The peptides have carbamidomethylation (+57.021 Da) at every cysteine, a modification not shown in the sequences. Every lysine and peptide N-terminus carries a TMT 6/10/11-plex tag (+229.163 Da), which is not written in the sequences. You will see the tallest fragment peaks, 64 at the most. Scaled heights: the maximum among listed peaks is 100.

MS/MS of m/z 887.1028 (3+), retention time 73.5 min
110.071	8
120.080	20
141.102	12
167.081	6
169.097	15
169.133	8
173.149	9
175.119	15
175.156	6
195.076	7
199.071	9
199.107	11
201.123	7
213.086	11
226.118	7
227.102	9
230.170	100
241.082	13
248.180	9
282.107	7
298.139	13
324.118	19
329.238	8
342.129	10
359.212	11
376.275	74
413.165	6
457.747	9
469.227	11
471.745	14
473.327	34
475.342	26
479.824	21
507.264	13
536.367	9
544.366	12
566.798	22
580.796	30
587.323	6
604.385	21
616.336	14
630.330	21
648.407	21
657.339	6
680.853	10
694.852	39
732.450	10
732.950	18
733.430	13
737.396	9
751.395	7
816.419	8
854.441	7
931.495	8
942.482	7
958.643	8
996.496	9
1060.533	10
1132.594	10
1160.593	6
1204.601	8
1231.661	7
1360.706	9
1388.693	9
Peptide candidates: {"EGRPSGEAFVELES(ph)EEEVK": "99%"}
Monoisotopic mass: 2658.2832 Da
Precursor error: +1.3 ppm
Intensity explained: 50%
Bonds covered: 11 of 18
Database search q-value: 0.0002
Organism: Homo sapiens
Annotated peaks: 120.080 F immonium, 230.170 tag ion, 359.212 b1, 376.275 y1, 471.745 b7^2, 475.342 y2, 507.264 b8^2, 580.796 b9^2, 604.385 y3, 630.330 b10^2, 694.852 b11^2, 733.430 y4, 751.395 b12^2, 854.441 p-H3PO4^3, 931.495 y6-H3PO4, 942.482 b7, 996.496 b8-NH3, 1060.533 y7-H3PO4, 1132.594 a9, 1160.593 b9, 1360.706 a11, 1388.693 b11

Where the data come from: Sampled organism(s): Homo sapiens. Sample conditions: strain: HuCCT1; material: biliary tract cancer cells; extract: IMAC phosphopeptide enrichment. Digestion protease: trypsin. The instrument was Q Exactive.